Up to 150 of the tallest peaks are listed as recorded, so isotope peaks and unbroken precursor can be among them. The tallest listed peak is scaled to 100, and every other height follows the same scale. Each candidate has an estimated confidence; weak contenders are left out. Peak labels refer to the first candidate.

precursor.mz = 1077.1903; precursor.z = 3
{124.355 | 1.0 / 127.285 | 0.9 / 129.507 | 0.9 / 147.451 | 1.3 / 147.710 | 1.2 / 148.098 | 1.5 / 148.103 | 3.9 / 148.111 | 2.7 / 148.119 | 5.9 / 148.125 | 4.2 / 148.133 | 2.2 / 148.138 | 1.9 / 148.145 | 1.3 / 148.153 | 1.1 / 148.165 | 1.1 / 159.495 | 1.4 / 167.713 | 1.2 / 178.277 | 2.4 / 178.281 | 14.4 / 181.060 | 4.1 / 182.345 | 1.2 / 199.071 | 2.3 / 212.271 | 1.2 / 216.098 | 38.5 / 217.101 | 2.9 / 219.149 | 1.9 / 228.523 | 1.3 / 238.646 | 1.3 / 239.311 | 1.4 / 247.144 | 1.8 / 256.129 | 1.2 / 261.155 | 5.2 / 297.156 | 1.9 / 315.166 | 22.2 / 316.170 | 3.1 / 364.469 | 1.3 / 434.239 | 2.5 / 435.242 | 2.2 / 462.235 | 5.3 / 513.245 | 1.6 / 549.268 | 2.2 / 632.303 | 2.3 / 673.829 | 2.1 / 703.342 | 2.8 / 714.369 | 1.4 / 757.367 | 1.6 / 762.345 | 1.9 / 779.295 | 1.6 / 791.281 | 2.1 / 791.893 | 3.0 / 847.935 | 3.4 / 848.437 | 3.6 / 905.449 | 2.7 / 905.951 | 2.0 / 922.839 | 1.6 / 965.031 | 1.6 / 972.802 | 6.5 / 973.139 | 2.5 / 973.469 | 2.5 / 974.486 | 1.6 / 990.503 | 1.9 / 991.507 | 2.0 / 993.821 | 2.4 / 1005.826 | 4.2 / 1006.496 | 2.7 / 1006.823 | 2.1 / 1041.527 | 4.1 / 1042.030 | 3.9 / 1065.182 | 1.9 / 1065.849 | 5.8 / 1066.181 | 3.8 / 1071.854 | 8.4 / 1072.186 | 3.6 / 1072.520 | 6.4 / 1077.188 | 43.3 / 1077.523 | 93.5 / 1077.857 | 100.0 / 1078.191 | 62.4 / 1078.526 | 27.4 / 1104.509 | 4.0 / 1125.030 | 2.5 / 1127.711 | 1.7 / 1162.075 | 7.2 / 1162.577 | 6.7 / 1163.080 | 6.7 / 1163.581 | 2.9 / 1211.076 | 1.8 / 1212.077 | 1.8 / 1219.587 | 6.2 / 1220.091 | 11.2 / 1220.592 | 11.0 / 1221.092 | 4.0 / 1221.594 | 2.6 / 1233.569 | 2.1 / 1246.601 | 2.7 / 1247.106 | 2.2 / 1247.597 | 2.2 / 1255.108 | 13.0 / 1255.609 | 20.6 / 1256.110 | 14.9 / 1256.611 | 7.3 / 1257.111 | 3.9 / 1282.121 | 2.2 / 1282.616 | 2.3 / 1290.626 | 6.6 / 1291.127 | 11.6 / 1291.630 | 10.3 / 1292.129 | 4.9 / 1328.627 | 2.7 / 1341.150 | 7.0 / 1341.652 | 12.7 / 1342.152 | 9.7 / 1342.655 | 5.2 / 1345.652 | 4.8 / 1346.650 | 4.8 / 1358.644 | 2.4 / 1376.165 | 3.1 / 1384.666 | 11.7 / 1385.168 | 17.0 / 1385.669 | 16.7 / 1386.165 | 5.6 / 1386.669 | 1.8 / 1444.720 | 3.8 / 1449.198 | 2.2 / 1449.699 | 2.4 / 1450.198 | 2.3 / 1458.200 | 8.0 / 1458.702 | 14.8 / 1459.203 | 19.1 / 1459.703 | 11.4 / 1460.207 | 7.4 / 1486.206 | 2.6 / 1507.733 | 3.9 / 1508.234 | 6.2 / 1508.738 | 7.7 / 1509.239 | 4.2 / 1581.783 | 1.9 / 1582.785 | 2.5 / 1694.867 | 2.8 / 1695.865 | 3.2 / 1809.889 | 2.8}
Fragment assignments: 261.155 y2, 762.345 y7, 1104.509 y10, 1345.652 y12, 1444.720 y13, 1581.783 y14, 1694.867 y15, 847.935 y15^2+, 1809.889 y16, 905.449 y16^2+, 990.503 y18^2+, 1162.075 y21^2+, 1219.587 y22^2+, 1255.108 y23^2+, 1290.626 y24^2+, 1341.150 y25^2+, 1384.666 y26^2+, 1458.200 y27^2+, 1507.733 y28^2+, 216.098 b2, 315.166 b3, 462.235 b4, 549.268 b5, 1328.627 y12-NH3, 1211.076 y22-NH3^2+, 1246.601 y23-NH3^2+, 1282.121 y24-NH3^2+, 1376.165 y26-NH3^2+, 1449.198 y27-H2O^2+, 199.071 b2-NH3, 297.156 b3-H2O, 632.303 b6-H2O, 703.342 b7-H2O, 434.239 a4, 1077.188 p^3+, 219.149 int. VF-CO, 247.144 int. VF, 217.101 b2 isotope, 316.170 b3 isotope, 848.437 y15^2+ isotope, 905.951 y16^2+ isotope, 1077.523 p^3+ isotope, 1077.857 p^3+ 2nd isotope, 1078.191 p^3+ 3rd isotope, 1162.577 y21^2+ isotope, 1163.080 y21^2+ 2nd isotope, 1163.581 y21^2+ 3rd isotope, 1220.091 y22^2+ isotope, 1220.592 y22^2+ 2nd isotope, 1221.092 y22^2+ 3rd isotope, 1247.106 y23-NH3^2+ isotope, 1255.609 y23^2+ isotope, 1256.110 y23^2+ 2nd isotope, 1256.611 y23^2+ 3rd isotope, 1282.616 y24-NH3^2+ isotope, 1291.127 y24^2+ isotope, 1291.630 y24^2+ 2nd isotope, 1292.129 y24^2+ 3rd isotope, 1341.652 y25^2+ isotope, 1342.152 y25^2+ 2nd isotope, 1342.655 y25^2+ 3rd isotope, 1346.650 y12 isotope, 1385.168 y26^2+ isotope, 1385.669 y26^2+ 2nd isotope, 1386.165 y26^2+ 3rd isotope, 1449.699 y27-H2O^2+ isotope, 1450.198 y27-H2O^2+ 2nd isotope, 1458.702 y27^2+ isotope, 1459.203 y27^2+ 2nd isotope, 1459.703 y27^2+ 3rd isotope, 1508.234 y28^2+ isotope, 1508.738 y28^2+ 2nd isotope, 1509.239 y28^2+ 3rd isotope, 1582.785 y14 isotope, 1695.865 y15 isotope
Shortlist:
1. SQVFSTAADNQTAVDIHVLQGERPMSADNK (secure)
Monoisotopic mass: 3228.5470 Da
Precursor error: +0.7 ppm
Matched intensity: 79%
Bonds covered: 17 of 29
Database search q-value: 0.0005
Observed mass: 3228.549 Da
Order taken from the database: S1-Q2, N10-T12, A13-V14, L19-Q20, G21-R23, P24-D28, N29-K30

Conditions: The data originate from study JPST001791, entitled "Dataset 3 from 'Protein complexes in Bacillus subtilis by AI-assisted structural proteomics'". The sample was prepared from Bacillus subtilis subsp. subtilis str. 168. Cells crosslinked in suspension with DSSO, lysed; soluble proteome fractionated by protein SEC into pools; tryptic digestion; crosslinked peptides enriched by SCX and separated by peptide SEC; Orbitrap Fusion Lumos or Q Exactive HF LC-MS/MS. The sample: strain: 168; material: cells, soluble proteome; treatment: in-cell crosslinking with DSSO; extract: crosslinked peptides enriched by cation exchange and size exclusion chromatography. For digestion, trypsin was used. Analysis was carried out on Orbitrap Fusion Lumos.